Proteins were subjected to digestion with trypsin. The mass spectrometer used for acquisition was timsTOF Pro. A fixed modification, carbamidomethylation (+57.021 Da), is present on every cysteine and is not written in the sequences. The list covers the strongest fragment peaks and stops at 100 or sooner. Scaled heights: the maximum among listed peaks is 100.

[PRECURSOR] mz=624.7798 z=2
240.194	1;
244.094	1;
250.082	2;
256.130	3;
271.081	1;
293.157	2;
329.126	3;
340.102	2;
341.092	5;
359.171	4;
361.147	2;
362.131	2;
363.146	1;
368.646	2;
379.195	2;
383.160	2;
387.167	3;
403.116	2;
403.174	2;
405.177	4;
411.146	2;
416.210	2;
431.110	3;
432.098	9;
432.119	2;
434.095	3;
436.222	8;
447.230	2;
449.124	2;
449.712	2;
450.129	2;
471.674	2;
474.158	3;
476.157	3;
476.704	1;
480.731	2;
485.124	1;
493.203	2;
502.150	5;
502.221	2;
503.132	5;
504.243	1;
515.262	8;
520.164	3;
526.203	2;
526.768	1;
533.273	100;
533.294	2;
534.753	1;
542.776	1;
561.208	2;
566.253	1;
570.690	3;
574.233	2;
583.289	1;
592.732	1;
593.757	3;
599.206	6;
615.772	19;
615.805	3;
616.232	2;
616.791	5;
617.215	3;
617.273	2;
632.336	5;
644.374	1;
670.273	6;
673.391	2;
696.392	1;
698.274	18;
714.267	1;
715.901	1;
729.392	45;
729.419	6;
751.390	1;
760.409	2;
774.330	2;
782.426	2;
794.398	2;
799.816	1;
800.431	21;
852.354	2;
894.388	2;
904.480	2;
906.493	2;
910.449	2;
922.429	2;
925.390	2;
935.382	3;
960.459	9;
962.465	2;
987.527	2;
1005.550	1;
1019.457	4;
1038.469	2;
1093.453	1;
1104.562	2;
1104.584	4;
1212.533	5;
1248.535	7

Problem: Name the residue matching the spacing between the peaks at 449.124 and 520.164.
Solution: The residue matching the gap of 71.040 is alanine (A), residue mass 71.037.

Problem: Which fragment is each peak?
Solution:
256.13 internal-PGT
271.08 b2-H2O
329.13 internal-CAP
379.20 y3
387.17 internal-PGTM
431.11 b3-H2O
432.10 b3-NH3
436.22 y4
449.12 b3
480.73 y9++
502.15 b4-H2O
503.13 b4-NH3
515.26 y5-H2O
520.16 b4
533.27 y5
583.29 internal-PVPGTM
599.21 b5-H2O
615.77 precursor-H2O++
617.22 b5
632.34 y6
698.27 b6-H2O
729.39 y7
782.43 y8-H2O
800.43 y8
852.35 b8-H2O
960.46 y9

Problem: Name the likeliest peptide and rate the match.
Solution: QCCAPVPGTMK
Probability: 0.99
Also possible: none

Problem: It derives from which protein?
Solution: Inhibin alpha chain (EOD39_3836, A0A444UL60, Acipenser ruthenus), residues 307 to 317 (other genes whose proteins hold it: 5).

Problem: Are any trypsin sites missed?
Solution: The peptide contains none.

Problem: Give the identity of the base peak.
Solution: Identity of m/z 533.273: y5 - the last 5 residues (PGTMK), charge 1+.